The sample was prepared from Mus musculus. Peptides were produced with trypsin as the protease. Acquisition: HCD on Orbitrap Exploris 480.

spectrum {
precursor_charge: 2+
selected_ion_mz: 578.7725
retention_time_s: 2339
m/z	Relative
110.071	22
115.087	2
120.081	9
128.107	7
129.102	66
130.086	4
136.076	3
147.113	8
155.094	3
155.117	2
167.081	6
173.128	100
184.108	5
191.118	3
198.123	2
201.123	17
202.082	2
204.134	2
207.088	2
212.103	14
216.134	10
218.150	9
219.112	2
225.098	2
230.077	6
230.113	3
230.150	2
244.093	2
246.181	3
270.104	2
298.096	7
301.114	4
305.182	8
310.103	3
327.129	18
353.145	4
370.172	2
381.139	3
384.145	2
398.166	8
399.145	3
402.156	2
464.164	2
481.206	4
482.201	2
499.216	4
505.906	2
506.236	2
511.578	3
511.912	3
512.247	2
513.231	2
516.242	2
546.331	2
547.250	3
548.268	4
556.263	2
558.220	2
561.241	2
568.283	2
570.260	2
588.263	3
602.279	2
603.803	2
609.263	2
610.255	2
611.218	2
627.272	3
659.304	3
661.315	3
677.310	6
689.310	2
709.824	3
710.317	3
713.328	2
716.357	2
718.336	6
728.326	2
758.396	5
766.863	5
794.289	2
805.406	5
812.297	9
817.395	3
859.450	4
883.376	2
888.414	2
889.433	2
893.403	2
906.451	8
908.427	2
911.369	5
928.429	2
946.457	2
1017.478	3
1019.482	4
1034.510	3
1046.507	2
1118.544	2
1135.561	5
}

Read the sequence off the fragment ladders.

The precursor's neutral mass is 1155.530 Da, given m/z 578.7725 and charge 2+.

y ions in order from the C-terminus, measured from water plus a proton (19.018):
y1 147.113: +128.095 = K
y2 246.181: +99.068 = V
y? 546.331: +300.150 = an unread stretch
y? 758.396: +212.065 = perhaps D + P (order unknown)
y? 859.450: +101.054 = T
y? 1019.482: +160.032 = C(+57.02)
Delta mass, final y ion to intact peptide (MH+): 137.06 = H

b-ion series, N-terminus onward, starting at 1.007 (a proton):
b2 298.096: +297.089 = perhaps C(+57.02) + H (order unknown)
b3 399.145: +101.049 = T
b5 611.218: +212.073 = perhaps D + P (order unknown)
b7 812.297: +201.079 = perhaps N + S (order unknown)
b8 911.369: +99.072 = V
The whole peptide (MH+ - H2O) lies 227.16 above the last b ion, matching perhaps A + R, or K + V (order unknown)

Sequence with mass gaps: HC[Carbamidomethyl]T[212.073 Da][201.079 Da]VVK.

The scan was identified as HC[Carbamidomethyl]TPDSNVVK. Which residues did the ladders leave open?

212.073: PD, 212.080 by calculation
201.079: SN, 201.075 by calculation
The peptide's calculated mass is 1155.534 Da.

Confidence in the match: 99%
Matched peaks: immonium H = 110.07; y1-H2O = 129.10; y1-NH3 = 130.09; y1 = 147.11; y2 = 246.18; a2 = 270.10; b2 = 298.10; b3-H2O = 381.14; b3 = 399.15; y5 = 546.33; p-NH3^2 = 570.26; b5 = 611.22; y7 = 758.40; b7-H2O = 794.29; b7 = 812.30; y8 = 859.45; a8 = 883.38; b8 = 911.37; y9 = 1019.48